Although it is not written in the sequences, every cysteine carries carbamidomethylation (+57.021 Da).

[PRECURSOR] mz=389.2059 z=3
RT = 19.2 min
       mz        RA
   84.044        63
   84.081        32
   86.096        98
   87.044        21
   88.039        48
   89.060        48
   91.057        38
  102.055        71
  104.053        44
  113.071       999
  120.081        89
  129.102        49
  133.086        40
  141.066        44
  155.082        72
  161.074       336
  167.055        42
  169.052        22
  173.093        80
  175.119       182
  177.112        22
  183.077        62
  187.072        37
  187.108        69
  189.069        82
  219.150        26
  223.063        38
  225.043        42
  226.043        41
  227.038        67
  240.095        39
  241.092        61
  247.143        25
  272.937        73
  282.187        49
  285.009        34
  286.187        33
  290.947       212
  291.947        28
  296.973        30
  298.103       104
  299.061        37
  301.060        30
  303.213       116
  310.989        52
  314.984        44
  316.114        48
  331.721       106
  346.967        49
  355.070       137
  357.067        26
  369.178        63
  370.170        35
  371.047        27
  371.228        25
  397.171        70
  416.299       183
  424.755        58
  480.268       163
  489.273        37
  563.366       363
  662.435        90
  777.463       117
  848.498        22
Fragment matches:
* 563.366 = y4
* 161.074 = a2
* 416.299 = y3
* 175.119 = y1
* 480.268 = y8-H2O++
* 777.463 = y6
* 303.213 = y2
* 331.721 = y5++
* 298.103 = internal-EAD-H2O
* 86.096 = L/I immonium
* 662.435 = y5
* 120.081 = F immonium
* 189.069 = b2
* 102.055 = E immonium
* 84.044 = E-H2O immonium
* 424.755 = y7++
* 282.187 = y4++
* 88.039 = D immonium
* 316.114 = internal-EAD
* 104.053 = M immonium
* 489.273 = y8++
* 286.187 = y2-NH3
* 84.081 = K-NH3 immonium
* 848.498 = y7
Sequence: GMEADVFIKR (confidence 99%)
Calculated mass: 1164.5961 Da | Precursor mass error: -0.2 ppm | Share of listed intensity explained: 46% | Cleavages seen: 8 of 9

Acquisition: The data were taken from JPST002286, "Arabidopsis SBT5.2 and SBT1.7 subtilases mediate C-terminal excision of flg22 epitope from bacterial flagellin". The study sought Arabidopsis apoplastic proteases that cleave bacterial flagellin at the C-terminus of the flg22 epitope. Proteins secreted into submerged culture medium were separated by native two-dimensional electrophoresis, active gel pieces were found with a fluorescence-quenching substrate and identified by in-gel digestion proteomics. Flagellin digests made with medium from wild-type and subtilase mutant plants were compared, and the leaf apoplast proteome was compared with the submerged culture medium proteome. Conditions of this sample: organism: Arabidopsis thaliana; strain: Columbia; material: native 2D gel piece of submerged culture medium; genotype: wild type; medium: B5 liquid medium with 1% sucrose; extract: in-gel Lys-C/trypsin digest. The peptides result from digestion with trypsin. Spectra were recorded on Q Exactive using HCD fragmentation.